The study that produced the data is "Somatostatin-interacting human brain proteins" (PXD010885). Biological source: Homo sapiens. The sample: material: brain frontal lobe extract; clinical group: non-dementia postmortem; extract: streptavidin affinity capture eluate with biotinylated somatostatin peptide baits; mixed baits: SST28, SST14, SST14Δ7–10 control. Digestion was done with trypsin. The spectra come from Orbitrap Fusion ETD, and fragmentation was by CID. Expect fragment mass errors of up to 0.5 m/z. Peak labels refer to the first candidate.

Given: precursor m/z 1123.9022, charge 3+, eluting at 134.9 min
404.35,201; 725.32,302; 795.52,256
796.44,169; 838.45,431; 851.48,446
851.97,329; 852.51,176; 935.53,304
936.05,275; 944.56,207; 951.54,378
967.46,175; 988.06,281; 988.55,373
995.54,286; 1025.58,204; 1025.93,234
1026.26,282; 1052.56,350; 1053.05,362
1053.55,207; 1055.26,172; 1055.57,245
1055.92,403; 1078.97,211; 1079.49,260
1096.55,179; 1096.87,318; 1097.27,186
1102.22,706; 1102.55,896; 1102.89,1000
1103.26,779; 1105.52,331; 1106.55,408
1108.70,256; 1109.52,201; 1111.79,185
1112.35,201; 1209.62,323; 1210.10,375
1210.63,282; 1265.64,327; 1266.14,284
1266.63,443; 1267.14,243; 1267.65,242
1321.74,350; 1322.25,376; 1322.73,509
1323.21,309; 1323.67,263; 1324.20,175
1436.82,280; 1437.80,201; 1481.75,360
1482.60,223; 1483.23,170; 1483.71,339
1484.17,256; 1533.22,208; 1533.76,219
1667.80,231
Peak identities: y6 at 725.32, y7 at 838.45, y8 at 951.54, y11 at 1265.64, y13 at 1481.75, y15 at 1667.80, y26^2 at 1483.71, b1 at 404.35, b4 at 795.52, b6 at 995.54, b7 at 1108.70, b10 at 1436.82, b12^2 at 851.48, b14^2 at 944.56, b16^2 at 1052.56, b17^2 at 1102.89, b19^2 at 1210.10, b20^2 at 1266.63, b21^2 at 1322.73, y17^2 or a6 at 967.46, b4 iso1 at 796.44, b7 iso1 at 1109.52, b10 iso1 at 1437.80, y13 iso1 at 1482.60
Candidate: [iTRAQ8plex]-VLYDAEISQIHQSVTDTNVILSM[Oxidation]DNSR via the M+1 peak (prob. 0.85); or something else (prob. 0.15)
Modifications: an iTRAQ 8-plex tag on the N-terminus and oxidation on M23
Elemental formula: C136[13C]7H234N39[15N]O51S
Theoretical neutral mass: 3367.6873 Da
Explained intensity: 39%
Protein: Keratin, type II cytoskeletal 2 epidermal (KRT2, P35908)
Protein positions: 315-341
Species: Homo sapiens
Order not shown by the fragments: L2-D4, A5-E6, S8-I10, H11-Q12, S13-V14, T15-D16, N18-V19, S22-R27